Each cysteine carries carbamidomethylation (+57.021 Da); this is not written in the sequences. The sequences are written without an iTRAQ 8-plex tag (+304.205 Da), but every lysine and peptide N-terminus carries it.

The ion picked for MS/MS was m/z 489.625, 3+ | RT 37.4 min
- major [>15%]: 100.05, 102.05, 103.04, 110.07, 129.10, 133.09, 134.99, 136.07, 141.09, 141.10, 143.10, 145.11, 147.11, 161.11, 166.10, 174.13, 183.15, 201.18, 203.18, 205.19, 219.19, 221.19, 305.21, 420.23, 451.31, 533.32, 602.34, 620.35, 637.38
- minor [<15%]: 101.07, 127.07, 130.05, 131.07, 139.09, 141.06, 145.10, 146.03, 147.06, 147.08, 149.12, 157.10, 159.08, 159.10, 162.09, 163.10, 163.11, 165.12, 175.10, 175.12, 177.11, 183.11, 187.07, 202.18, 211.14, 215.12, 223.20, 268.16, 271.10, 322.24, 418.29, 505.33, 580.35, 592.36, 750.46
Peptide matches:
* DLSPLGEK: 99%
Mods: only the fixed ones
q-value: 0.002
Precursor neutral mass: 1465.853 Da
Stretches of unproven order: none
Fragment matches:
102.05	imm E
268.16	int. PLG
305.21	cleaved tag
420.23	b1
451.31	y1
505.33	a2
533.32	b2
580.35	y2
592.36	a3
602.34	b3-H2O
620.35	b3
637.38	y3
750.46	y4

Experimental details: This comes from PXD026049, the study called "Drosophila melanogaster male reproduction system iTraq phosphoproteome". The sample was taken from Drosophila melanogaster. The study asks how Wolbachia (wMel) infection changes the phosphoproteome of the male reproductive system of Drosophila melanogaster, in relation to spermatogenesis. Male reproductive systems from Wolbachia-infected flies and uninfected (Wolbachia-free) flies were compared in three biological replicates each using iTRAQ labelling and phosphopeptide enrichment. Sample details: material: male reproductive system (testis, accessory gland, ejaculatory duct, ejaculatory bulb); extract: TiO2 phosphopeptide enrichment; mixed conditions: Wolbachia wMel-infected and uninfected males, 3 replicates each. The proteins had been digested by trypsin. These are HCD spectra acquired on Q Exactive HF.